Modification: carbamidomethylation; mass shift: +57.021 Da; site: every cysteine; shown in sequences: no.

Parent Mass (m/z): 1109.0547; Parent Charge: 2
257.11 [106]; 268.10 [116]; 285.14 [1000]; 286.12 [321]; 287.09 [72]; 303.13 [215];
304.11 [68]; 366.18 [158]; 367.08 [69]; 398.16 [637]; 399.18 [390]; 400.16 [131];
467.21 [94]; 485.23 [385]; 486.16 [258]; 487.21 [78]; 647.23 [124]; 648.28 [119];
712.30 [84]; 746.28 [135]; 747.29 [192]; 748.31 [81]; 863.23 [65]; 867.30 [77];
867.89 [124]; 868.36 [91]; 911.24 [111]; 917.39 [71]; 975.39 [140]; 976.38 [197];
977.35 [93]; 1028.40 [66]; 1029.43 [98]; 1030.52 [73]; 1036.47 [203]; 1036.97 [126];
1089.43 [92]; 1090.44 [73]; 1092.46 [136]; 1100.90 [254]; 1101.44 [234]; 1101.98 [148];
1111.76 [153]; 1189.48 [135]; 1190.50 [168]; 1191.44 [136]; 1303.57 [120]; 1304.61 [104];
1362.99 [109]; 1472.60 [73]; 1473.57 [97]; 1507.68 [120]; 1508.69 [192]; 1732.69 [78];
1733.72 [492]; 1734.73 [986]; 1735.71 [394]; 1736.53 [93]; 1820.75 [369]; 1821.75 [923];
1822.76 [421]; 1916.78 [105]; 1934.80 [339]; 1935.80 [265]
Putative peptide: FHISPEGFLTINDVGTADAGR - 90%
Modified residues: none; Precursor mass error: +3.9 ppm; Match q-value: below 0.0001; Protein's organism: Mus musculus; Neutral mass: 2216.095 Da; Stretches of unproven order: F1-H2, P5-L9, T10-I11, N12-D13, G15-D18, A19-R21
Fragment assignments:
257.11 [106] = a(2); 268.10 [116] = ?; 285.14 [1000] = b(2); 286.12 [321] = ?; 287.09 [72] = ?; 303.13 [215] = y(3);
304.11 [68] = ?; 366.18 [158] = ?; 367.08 [69] = ?; 398.16 [637] = b(3); 399.18 [390] = ?; 400.16 [131] = ?;
467.21 [94] = b(4)-H2O; 485.23 [385] = b(4); 486.16 [258] = ?; 487.21 [78] = ?; 647.23 [124] = y(7); 648.28 [119] = ?;
712.30 [84] = ?; 746.28 [135] = y(8); 747.29 [192] = ?; 748.31 [81] = ?; 863.23 [65] = ?; 867.30 [77] = y(17) 2+;
867.89 [124] = ?; 868.36 [91] = ?; 911.24 [111] = ?; 917.39 [71] = ?; 975.39 [140] = y(10); 976.38 [197] = ?;
977.35 [93] = ?; 1028.40 [66] = b(9); 1029.43 [98] = ?; 1030.52 [73] = ?; 1036.47 [203] = ?; 1036.97 [126] = ?;
1089.43 [92] = ?; 1090.44 [73] = ?; 1092.46 [136] = ?; 1100.90 [254] = p-NH3 2+; 1101.44 [234] = ?; 1101.98 [148] = ?;
1111.76 [153] = ?; 1189.48 [135] = y(12); 1190.50 [168] = ?; 1191.44 [136] = ?; 1303.57 [120] = ?; 1304.61 [104] = ?;
1362.99 [109] = ?; 1472.60 [73] = ?; 1473.57 [97] = ?; 1507.68 [120] = ?; 1508.69 [192] = ?; 1732.69 [78] = y(17);
1733.72 [492] = ?; 1734.73 [986] = ?; 1735.71 [394] = ?; 1736.53 [93] = ?; 1820.75 [369] = ?; 1821.75 [923] = ?;
1822.76 [421] = ?; 1916.78 [105] = ?; 1934.80 [339] = ?; 1935.80 [265] = ?

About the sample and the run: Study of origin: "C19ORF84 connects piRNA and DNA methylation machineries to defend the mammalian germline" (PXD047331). The sample was sourced from Mus musculus. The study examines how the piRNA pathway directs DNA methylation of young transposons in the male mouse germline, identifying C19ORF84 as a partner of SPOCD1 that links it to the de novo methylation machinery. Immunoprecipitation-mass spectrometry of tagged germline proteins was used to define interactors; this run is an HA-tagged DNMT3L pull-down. The digest was prepared with trypsin. The mass spectrometer used was Orbitrap Fusion Lumos, with HCD as the fragmentation method. Fragment tolerance: 0.5 m/z.